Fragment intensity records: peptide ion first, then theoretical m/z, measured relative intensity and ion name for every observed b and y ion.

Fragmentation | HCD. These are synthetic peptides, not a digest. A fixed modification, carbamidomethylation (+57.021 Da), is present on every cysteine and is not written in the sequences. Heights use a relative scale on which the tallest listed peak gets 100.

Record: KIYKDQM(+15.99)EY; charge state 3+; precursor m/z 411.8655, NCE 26
182.081 | 100 <y1>
242.186 | 13 <b2>
324.689 | 7 <b5(2+)>
388.719 | 16 <b6(2+)>
405.250 | 28 <b3>
462.236 | 33 <b7(2+)>
526.758 | 83 <b8(2+)>
776.430 | 4 <b6>

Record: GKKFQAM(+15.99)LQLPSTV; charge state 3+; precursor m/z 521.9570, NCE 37
118.086 | 100 <y1>
186.124 | 31 <b2>
219.134 | 93 <y2>
231.147 | 2 <b4(2+)>
306.166 | 4 <y3>
314.219 | 9 <b3>
330.695 | 2 <b6(2+)>
403.219 | 16 <y4>
404.213 | 19 <b7(2+)>
460.755 | 26 <b8(2+)>
461.287 | 9 <b4>
524.784 | 60 <b9(2+)>
581.326 | 28 <b10(2+)>
589.346 | 14 <b5>
629.852 | 2 <b11(2+)>
644.361 | 1 <y6>
660.383 | 11 <b6>
673.368 | 2 <b12(2+)>
807.418 | 11 <b7>
920.502 | 12 <b8>
1048.561 | 17 <b9>
1161.645 | 11 <b10>

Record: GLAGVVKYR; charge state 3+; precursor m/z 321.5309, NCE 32
171.113 | 10 <b2>
175.119 | 28 <y1>
233.642 | 2 <y3(2+)>
242.150 | 1 <b3>
283.176 | 15 <y4(2+)>
299.171 | 1 <b4>
332.711 | 8 <y5(2+)>
338.182 | 30 <y2>
361.221 | 31 <y6(2+)>
396.740 | 24 <y7(2+)>
398.240 | 1 <b5>
466.277 | 80 <y3>
565.346 | 100 <y4>
664.414 | 10 <y5>
721.436 | 14 <y6>
792.473 | 1 <y7>

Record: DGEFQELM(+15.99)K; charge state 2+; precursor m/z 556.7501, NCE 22
147.113 | 24 <y1>
173.056 | 27 <b2>
294.148 | 22 <y2>
302.098 | 84 <b3>
332.670 | 2 <y5(2+)>
406.205 | 22 <y6(2+)>
407.232 | 17 <y3>
449.167 | 19 <b4>
470.726 | 9 <y7(2+)>
499.237 | 8 <y8(2+)>
536.275 | 46 <y4>
577.225 | 9 <b5>
664.333 | 59 <y5>
706.268 | 8 <b6>
811.402 | 100 <y6>
819.352 | 6 <b7>
940.444 | 8 <y7>
966.387 | 11 <b8>
997.466 | 1 <y8>

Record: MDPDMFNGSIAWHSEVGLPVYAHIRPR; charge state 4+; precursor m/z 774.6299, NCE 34
175.119 | 91 <y1>
247.075 | 33 <b2>
272.172 | 25 <y2>
344.127 | 33 <b3>
375.230 | 9 <y6(2+)>
428.273 | 7 <y3>
456.762 | 12 <y7(2+)>
554.822 | 38 <y9(2+)>
577.653 | 31 <y15(3+)>
639.875 | 20 <y11(2+)>
689.409 | 30 <y12(2+)>
749.071 | 11 <y20(3+)>
753.931 | 28 <y13(2+)>
787.085 | 13 <y21(3+)>
797.447 | 100 <y14(2+)>
836.108 | 10 <y22(3+)>
865.976 | 67 <y15(2+)>
912.516 | 10 <y7>
950.482 | 21 <y25(3+)>
959.016 | 45 <y16(2+)>
994.534 | 48 <y17(2+)>
1051.076 | 8 <y18(2+)>
1108.637 | 19 <y9>
1123.103 | 22 <y20(2+)>
1180.125 | 19 <y21(2+)>
1253.659 | 14 <y22(2+)>
1278.743 | 8 <y11>
1376.693 | 14 <y24(2+)>
1593.886 | 8 <y14>

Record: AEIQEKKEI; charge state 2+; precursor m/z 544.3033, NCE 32
132.102 | 15 <y1>
201.087 | 100 <b2>
314.171 | 11 <b3>
387.721 | 15 <y6(2+)>
389.239 | 22 <y3>
414.235 | 5 <b7(2+)>
442.230 | 8 <b4>
444.263 | 57 <y7(2+)>
478.756 | 29 <b8(2+)>
508.785 | 12 <y8(2+)>
517.334 | 28 <y4>
646.377 | 35 <y5>
774.436 | 39 <y6>
827.462 | 12 <b7>
887.520 | 38 <y7>
956.505 | 6 <b8>